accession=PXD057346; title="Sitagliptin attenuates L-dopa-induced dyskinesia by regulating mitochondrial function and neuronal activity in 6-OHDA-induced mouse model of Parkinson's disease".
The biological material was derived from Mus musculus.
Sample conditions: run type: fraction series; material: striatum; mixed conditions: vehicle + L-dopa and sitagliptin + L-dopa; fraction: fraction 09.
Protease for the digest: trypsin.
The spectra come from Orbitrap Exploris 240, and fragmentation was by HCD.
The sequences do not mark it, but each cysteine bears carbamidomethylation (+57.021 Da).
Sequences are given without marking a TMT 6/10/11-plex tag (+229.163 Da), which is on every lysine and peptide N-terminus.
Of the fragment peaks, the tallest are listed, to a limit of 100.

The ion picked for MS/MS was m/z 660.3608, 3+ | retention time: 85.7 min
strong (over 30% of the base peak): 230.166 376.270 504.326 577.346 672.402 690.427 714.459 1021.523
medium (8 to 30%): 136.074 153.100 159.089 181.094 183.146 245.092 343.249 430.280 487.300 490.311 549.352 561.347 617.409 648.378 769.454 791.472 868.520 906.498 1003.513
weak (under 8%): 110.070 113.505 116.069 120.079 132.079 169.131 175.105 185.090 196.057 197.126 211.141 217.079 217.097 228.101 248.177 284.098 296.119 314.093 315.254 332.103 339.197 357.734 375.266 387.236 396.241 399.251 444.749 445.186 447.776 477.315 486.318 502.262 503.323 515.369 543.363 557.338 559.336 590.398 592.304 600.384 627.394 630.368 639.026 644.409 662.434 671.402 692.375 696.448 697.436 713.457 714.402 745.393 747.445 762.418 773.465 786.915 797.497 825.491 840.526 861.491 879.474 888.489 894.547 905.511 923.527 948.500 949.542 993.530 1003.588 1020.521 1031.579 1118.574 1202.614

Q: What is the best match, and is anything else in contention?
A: ISFITDDPM[Oxidation]PLQK
Assignment confidence: very strong

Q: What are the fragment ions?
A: 376.270 -> y1 | 504.326 -> y2 | 617.409 -> y3 | 714.459 -> y4 | 357.734 -> y4(2+) | 861.491 -> y5 | 343.249 -> b1 | 430.280 -> b2 | 577.346 -> b3 | 690.427 -> b4 | 791.472 -> b5 | 906.498 -> b6 | 1021.523 -> b7 | 1118.574 -> b8 | 486.318 -> y2-18 | 487.300 -> y2-17 | 600.384 -> y3-17 | 696.448 -> y4-18 | 697.436 -> y4-17 | 797.497 -> y5-64 | 894.547 -> y6-64 | 559.336 -> b3-18 | 773.465 -> b5-18 | 888.489 -> b6-18 | 1003.513 -> b7-18 | 315.254 -> a1 | 549.352 -> a3 | 662.434 -> a4 | 993.530 -> a7 | 639.026 -> prec-64(3+) | 183.146 -> int. PL-28 | 211.141 -> int. PL | 217.079 -> int. TD | 217.097 -> int. PM[Oxidation]-28 | 245.092 -> int. PM[Oxidation] | 314.093 -> int. TDD-18 | 332.103 -> int. TDD | 339.197 -> int. PLQ | 445.186 -> int. ITDD | 120.079 -> imm(F) | 230.166 -> cleaved tag

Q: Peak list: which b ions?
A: b1, b2, b3, b4, b5, b6, b7 and b8.

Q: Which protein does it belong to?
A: Myotubularin-related protein 10 (Mtmr10, Q7TPM9), residues 75 to 87.